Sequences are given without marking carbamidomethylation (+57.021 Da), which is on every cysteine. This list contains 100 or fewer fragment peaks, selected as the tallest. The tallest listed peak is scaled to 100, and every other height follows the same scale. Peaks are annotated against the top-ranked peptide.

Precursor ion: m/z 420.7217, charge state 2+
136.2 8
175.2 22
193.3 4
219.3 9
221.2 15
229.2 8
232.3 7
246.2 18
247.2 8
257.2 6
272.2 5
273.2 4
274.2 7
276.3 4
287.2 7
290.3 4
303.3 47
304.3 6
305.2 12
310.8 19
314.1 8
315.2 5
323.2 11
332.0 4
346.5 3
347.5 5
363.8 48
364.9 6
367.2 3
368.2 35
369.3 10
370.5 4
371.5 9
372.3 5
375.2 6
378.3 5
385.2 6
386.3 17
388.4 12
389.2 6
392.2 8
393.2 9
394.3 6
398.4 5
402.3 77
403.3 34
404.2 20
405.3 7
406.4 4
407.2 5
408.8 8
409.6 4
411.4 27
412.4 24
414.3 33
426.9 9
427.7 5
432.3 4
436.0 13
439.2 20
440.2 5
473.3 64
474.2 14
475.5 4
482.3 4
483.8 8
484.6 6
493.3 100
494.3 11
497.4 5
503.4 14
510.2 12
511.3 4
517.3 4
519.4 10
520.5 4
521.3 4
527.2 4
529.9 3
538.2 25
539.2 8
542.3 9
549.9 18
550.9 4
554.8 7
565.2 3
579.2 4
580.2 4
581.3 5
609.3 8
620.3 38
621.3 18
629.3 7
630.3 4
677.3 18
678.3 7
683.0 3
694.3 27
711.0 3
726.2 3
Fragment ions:
mz,ion
175.2,y1
232.3,y2
303.3,y3
402.3,y4
473.3,y5
620.3,y6
310.8,y6²⁺
677.3,y7
221.2,b2
368.2,b3
439.2,b4
538.2,b5
609.3,b6
369.3,b3 iso1
440.2,b4 iso1
474.2,y5 iso1
539.2,b5 iso1
621.3,y6 iso1
678.3,y7 iso1
Top hit: YGFAVAGR
Reliability: 0.99
Modifications: none
Theoretical neutral mass: 839.4290 Da
Intensity explained: 36%
Backbone bonds with an ion: 7 of 7
Source protein: superoxide dismutase (MSD3, A8J3M8)
Residues: 274-281
Peptide ends: one end was not made by the enzyme

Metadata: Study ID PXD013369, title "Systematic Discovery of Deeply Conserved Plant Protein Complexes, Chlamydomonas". The origin of the sample is Chlamydomonas reinhardtii. The sample: run type: fraction series; material: whole cells; fraction: 50. The digesting enzyme was trypsin. The peptide ions were fragmented by CID. MS2 resolution: low (0.5 m/z tolerance).